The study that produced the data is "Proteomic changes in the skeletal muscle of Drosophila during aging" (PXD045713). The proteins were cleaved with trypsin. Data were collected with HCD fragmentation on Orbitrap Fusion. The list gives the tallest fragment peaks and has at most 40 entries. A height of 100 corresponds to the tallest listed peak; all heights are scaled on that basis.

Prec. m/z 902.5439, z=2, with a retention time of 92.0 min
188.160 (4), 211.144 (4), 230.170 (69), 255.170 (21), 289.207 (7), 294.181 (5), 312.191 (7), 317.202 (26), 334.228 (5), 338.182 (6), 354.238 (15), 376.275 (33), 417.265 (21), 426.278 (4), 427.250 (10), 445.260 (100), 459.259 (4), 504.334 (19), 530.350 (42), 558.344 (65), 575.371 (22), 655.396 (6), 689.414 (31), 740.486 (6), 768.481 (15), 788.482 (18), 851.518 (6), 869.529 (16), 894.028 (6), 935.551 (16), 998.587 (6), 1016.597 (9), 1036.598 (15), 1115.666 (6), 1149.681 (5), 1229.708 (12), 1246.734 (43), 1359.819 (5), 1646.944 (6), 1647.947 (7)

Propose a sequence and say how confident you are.
(+229.16)-SQLPLTFVNAQK(+229.16)
Probability correct: 0.99
Not ruled out: -

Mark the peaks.
  211.144 LP internal
  230.170 intact tag
  289.207 a1
  294.181 PLT-H2O internal
  312.191 PLT internal
  317.202 b1
  376.275 y1
  417.265 a2
  427.250 b2-H2O
  445.260 b2
  459.259 PLTF internal
  504.334 y2
  530.350 a3
  558.344 b3
  575.371 y3
  655.396 b4
  689.414 y4
  740.486 a5
  768.481 b5
  788.482 y5
  851.518 b6-H2O
  869.529 b6
  894.028 parent-NH3++
  935.551 y6
  998.587 b7-H2O
  1016.597 b7
  1036.598 y7
  1115.666 b8
  1149.681 y8
  1229.708 b9
  1246.734 y9
  1359.819 y10

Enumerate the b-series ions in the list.
b1, b2, b3, b4, b5, b6, b7, b8 and b9.

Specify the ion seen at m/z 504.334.
The m/z 504.334 peak is y2, meaning the last 2 residues (QK), charge 1+.

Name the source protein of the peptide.
Tripeptidyl-peptidase 2 (TppII, Q9V6K1), residues 1245 to 1256.

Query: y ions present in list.
y1, y2, y3, y4, y5, y6, y7, y8, y9 and y10.